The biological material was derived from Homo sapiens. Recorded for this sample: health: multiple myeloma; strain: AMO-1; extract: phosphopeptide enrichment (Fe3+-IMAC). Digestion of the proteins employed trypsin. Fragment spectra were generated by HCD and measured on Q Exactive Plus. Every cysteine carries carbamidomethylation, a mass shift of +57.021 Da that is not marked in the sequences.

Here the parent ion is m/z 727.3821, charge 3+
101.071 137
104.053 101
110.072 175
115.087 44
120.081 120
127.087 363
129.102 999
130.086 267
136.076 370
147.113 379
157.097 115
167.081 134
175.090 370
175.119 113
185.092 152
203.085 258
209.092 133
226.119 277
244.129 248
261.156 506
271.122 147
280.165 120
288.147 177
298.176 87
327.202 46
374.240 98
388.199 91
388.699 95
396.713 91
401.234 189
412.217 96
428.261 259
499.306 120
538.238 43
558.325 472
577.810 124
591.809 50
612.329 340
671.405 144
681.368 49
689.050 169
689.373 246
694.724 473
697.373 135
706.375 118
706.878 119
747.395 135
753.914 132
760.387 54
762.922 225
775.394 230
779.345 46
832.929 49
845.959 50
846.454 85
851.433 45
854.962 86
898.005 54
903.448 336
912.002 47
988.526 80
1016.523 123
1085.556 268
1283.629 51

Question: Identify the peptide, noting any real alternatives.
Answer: MRIPNYQLS(ph)PTKLPSINK (prob. 0.99)

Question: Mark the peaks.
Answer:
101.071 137 immonium Q
104.053 101 immonium M
110.072 175 ?
115.087 44 ?
120.081 120 ?
127.087 363 ?
129.102 999 y(1)-H2O
130.086 267 y(1)-NH3
136.076 370 immonium Y
147.113 379 y(1)
157.097 115 internal PS-CO
167.081 134 internal PS-H2O
175.090 370 ?
175.119 113 ?
185.092 152 internal PS
203.085 258 ?
209.092 133 ?
226.119 277 ?
244.129 248 y(2)-NH3
261.156 506 y(2)
271.122 147 b(2)-NH3
280.165 120 internal LPS-H2O
288.147 177 b(2)
298.176 87 internal LPS
327.202 46 y(6)-H2O 2+
374.240 98 y(3)
388.199 91 b(6) 2+
388.699 95 ?
396.713 91 ?
401.234 189 b(3)
412.217 96 internal PSIN
428.261 259 ?
499.306 120 y(9) 2+
538.238 43 ?
558.325 472 y(5)
577.810 124 ?
591.809 50 b(10)-H3PO4 2+
612.329 340 b(5)
671.405 144 y(6)
681.368 49 ?
689.050 169 ?
689.373 246 ?
694.724 473 p-H3PO4 3+
697.373 135 ?
706.375 118 b(12)-H3PO4 2+
706.878 119 b(12)-H3PO4 2+ iso1
747.395 135 a(6)
753.914 132 ?
760.387 54 ?
762.922 225 b(13)-H3PO4 2+
775.394 230 b(6)
779.345 46 ?
832.929 49 y(14)-H2O 2+
845.959 50 ?
846.454 85 ?
851.433 45 b(14)-H2O 2+
854.962 86 b(15)-H3PO4 2+
898.005 54 y(16)-H3PO4 2+
903.448 336 b(7)
912.002 47 ?
988.526 80 ?
1016.523 123 b(8)
1085.556 268 b(9)-H3PO4
1283.629 51 ?